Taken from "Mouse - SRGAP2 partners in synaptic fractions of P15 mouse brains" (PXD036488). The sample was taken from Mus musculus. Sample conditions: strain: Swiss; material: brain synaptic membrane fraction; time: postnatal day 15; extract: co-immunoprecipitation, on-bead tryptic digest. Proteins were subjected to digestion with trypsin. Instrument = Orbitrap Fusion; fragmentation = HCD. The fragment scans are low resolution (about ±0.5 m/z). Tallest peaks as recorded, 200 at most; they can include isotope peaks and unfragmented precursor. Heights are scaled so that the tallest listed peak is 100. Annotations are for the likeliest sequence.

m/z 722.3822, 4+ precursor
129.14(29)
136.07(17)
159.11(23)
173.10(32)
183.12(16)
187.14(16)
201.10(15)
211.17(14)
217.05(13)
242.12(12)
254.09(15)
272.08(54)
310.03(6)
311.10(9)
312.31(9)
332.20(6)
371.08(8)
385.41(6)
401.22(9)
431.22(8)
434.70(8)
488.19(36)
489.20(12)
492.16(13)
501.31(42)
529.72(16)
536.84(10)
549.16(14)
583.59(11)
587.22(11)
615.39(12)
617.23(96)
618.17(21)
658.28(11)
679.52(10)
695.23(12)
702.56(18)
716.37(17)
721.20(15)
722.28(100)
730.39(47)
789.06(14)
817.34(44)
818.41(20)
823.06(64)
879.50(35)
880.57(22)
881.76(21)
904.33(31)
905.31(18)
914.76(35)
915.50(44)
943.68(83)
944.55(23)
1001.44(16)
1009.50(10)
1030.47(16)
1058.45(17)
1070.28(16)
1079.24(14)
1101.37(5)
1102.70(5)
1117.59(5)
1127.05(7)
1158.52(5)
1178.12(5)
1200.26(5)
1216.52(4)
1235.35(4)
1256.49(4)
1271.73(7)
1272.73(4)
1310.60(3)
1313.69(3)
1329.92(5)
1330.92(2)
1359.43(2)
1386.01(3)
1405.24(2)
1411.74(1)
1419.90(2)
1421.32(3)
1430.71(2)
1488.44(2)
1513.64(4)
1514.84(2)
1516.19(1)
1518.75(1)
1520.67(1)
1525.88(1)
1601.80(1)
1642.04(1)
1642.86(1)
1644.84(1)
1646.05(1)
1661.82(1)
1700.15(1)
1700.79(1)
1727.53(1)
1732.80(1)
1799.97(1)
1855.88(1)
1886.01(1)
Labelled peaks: 272.08 (y2+ +PR) | 401.22 (y3+ +E) | 201.10 (y3++) | 488.19 (y4+ +S) | 617.23 (y5+ +E) | 730.39 (y6+ +I) | 817.34 (y7+ +S) | 904.33 (y8+ +S) | 1001.44 (y9+ +P) | 501.31 (y9++) | 1058.45 (y10+ +G) | 529.72 (y10++) | 679.52 (y13++ +DLA) | 1520.67 (y14+ +Y) | 187.14 (b3++ +IMK) | 615.39 (b5+ +EI) | 1644.84 (b14+) | 823.06 (b14++) | 879.50 (b15++ +L) | 915.50 (b16++ +A) | 1886.01 (b17+ +G) | 943.68 (b17++) | 1079.24 (b20++ +PSS) | 1200.26 (b22++ +IE) | 254.09 (y2-H2O+) | 217.05 (a2+) | 549.16 (b10++ or b14+++) | 136.07 (Y immonium) | 489.20 (y4+ iso1) | 618.17 (y5+ iso1) | 818.41 (y7+ iso1) | 905.31 (y8+ iso1)
Top hit: IMKEILGSPQRLYDLAGPSSIESEPR
Confidence: high, 99%
Lower-ranked matches: -
Elemental formula: C126H208N34O41S; Share of listed intensity explained: 56%; Bonds covered: 15 of 25; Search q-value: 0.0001; Protein match: Brefeldin A-inhibited guanine nucleotide-exchange protein 3 (Arfgef3, Q3UGY8); Observed mass: 2885.500 Da; Order not fixed by the main ion series: I1-K3, E4-I5, L6-L12, P25-R26